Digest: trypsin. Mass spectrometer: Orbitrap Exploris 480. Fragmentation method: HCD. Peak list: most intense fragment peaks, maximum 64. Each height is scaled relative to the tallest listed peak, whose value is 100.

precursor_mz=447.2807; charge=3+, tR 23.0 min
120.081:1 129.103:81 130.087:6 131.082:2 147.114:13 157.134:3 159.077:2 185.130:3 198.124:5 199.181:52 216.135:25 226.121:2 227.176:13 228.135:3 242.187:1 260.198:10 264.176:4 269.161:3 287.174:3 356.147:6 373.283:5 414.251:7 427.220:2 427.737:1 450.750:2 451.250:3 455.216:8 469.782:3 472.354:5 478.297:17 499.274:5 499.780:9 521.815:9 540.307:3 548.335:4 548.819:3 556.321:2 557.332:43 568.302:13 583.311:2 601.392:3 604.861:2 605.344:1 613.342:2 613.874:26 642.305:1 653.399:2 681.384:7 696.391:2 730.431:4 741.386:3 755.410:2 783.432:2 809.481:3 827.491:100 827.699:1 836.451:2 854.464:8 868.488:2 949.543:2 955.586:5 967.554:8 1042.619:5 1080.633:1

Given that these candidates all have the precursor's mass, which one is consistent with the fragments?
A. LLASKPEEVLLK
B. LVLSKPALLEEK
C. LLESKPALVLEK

Selected: A, LLASKPEEVLLK.

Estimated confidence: 99%
What each peak is:
- y1 +K, 147.114
- y2 +L, 260.198
- y3 +L, 373.283
- y4 +V, 472.354
- y5 +E, 601.392
- y6 +E, 730.431
- y7 +P, 827.491
- y7^2, 414.251
- y8 +K, 955.586
- y8^2, 478.297
- y9 +S, 1042.619
- y9^2, 521.815
- y10^2 +A, 557.332
- y11^2 +L, 613.874
- b2 +LL, 227.176
- b8, 868.488
- b9 +V, 967.554
- b10 +L, 1080.633
- y1-H2O, 129.103
- y1-NH3, 130.087
- y2-H2O, 242.187
- y7-H2O, 809.481
- y8-NH3^2, 469.782
- y10-NH3^2, 548.819
- b9-H2O, 949.543
- a2, 199.181
- internal-AS-CO, 131.082
- internal-LA-CO, 157.134
- internal-AS, 159.077
- internal-LA, 185.130
- internal-SK-H2O, 198.124
- internal-SK, 216.135
- internal-ASK-H2O, 269.161
- internal-ASK, 287.174
- internal-PEE, 356.147
- internal-PEEV, 455.216
- internal-PEEVL, 568.302
- internal-PEEVLL, 681.384